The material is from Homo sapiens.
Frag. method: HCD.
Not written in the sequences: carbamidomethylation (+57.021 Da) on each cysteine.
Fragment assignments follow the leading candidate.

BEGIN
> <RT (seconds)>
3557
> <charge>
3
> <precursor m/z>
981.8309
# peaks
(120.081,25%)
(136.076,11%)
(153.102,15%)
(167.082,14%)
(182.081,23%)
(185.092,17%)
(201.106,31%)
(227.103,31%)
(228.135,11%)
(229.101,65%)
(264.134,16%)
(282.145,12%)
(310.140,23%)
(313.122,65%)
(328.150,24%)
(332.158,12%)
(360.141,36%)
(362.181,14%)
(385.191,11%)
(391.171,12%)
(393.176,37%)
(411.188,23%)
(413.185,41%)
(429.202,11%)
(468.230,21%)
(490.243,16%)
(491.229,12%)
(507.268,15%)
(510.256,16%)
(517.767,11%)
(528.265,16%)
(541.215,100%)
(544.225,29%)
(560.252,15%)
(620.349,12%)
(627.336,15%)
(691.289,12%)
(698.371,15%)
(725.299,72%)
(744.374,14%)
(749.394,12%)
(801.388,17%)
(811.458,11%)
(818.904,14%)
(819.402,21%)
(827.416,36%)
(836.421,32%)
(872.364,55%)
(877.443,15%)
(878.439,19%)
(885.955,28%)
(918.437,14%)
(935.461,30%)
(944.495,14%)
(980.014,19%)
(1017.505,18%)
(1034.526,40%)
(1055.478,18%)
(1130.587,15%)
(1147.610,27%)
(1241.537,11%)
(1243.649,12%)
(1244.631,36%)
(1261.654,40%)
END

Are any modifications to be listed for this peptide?
The answer is no.

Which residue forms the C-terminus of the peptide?
Tyrosine (Y)

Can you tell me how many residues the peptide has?
It has 27 residues.

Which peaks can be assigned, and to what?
{"y1 +Y": 182.081, "y2 +M": 313.122, "y4 +PM": 541.215, "y6 +PS": 725.299, "y7 +F": 872.364, "b5": 507.268, "b6 +L": 620.349, "b7 +E": 749.394, "b8 +E": 878.439, "b9 +G": 935.461, "b9(2+)": 468.230, "b10 +V": 1034.526, "b10(2+)": 517.767, "b11 +L": 1147.610, "b12 +N": 1261.654, "b14(2+) +PE": 744.374, "b18(2+)": 944.495, "b19(2+) +A": 980.014, "b4-NH3": 391.171, "b5-NH3": 490.243, "b9-NH3": 918.437, "b10-NH3": 1017.505, "b11-NH3": 1130.587, "b12-H2O": 1243.649, "b12-NH3": 1244.631, "b16-H2O(2+)": 836.421, "b17-H2O(2+)": 885.955, "internal PS-H2O": 167.082, "internal PS": 185.092, "internal PM-CO": 201.106, "internal PE": 227.103, "internal LN": 228.135, "internal PM": 229.101, "internal PSP-H2O": 264.134, "internal PSP": 282.145, "internal PET-H2O": 310.140, "internal PET": 328.150, "internal FPS": 332.158, "internal PMM": 360.141, "internal PSPM": 413.185, "internal PETTV": 528.265, "internal PSPMM": 544.225, "internal PETTVV": 627.336, "Imm-F": 120.081, "Imm-Y": 136.076}

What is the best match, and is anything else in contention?
#1 QHAAVLEEGVLNPETTVVAIFPSPMMY [high, 99%]

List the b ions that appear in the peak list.
b5, b6, b7, b8, b9, b10, b11, b12, b14, b18 and b19.

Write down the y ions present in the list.
y1, y2, y4, y6 and y7.

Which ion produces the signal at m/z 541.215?
At m/z 541.215: y4, corresponding to the last 4 residues (PMMY), charge 1+.